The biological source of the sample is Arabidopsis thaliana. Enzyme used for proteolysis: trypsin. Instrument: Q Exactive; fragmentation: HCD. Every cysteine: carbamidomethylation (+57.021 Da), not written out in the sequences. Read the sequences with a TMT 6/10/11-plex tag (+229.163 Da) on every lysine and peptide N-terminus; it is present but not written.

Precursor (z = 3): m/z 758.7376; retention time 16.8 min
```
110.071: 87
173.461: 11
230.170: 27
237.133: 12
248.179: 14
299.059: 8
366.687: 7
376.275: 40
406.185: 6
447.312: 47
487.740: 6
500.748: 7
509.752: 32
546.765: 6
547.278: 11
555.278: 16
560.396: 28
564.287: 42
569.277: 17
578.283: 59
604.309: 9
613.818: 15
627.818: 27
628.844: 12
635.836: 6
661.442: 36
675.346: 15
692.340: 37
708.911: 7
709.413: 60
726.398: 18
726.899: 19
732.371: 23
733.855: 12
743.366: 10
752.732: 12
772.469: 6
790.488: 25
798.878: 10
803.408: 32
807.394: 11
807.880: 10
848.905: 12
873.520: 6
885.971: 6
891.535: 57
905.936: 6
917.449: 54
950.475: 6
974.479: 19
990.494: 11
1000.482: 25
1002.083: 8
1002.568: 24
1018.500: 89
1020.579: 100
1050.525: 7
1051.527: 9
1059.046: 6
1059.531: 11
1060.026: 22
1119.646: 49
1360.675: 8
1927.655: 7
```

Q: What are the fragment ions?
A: 110.071 is immonium H | 230.170 is cleaved tag | 237.133 is int(HV) | 376.275 is y1 | 447.312 is y2 | 560.396 is y3 | 569.277 is b10-H2O(2+) | 578.283 is b10(2+) | 604.309 is b4 | 627.818 is b11(2+) | 661.442 is y4 | 675.346 is b5 | 692.340 is b12(2+) | 732.371 is b6 | 733.855 is b13-H2O(2+) | 752.732 is prec-H2O(3+) | 772.469 is y5-H2O | 790.488 is y5 | 798.878 is b14-NH3(2+) | 803.408 is b7 | 848.905 is b15-H2O(2+) | 873.520 is y6-H2O | 891.535 is y6 | 905.936 is b16-NH3(2+) | 917.449 is b8 | 1000.482 is b9-H2O | 1002.568 is y7-H2O | 1018.500 is b9 | 1020.579 is y7 | 1119.646 is y8

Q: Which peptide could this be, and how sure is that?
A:
- ESTGAGANTHVETETLAK - 0.99

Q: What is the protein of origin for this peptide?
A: Vacuolar protein sorting-associated protein 26B (VPS26B, Q9T091), residues 215 to 232; number of other genes with the same peptide: 2.

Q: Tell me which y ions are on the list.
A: y1, y2, y3, y4, y5, y6, y7 and y8.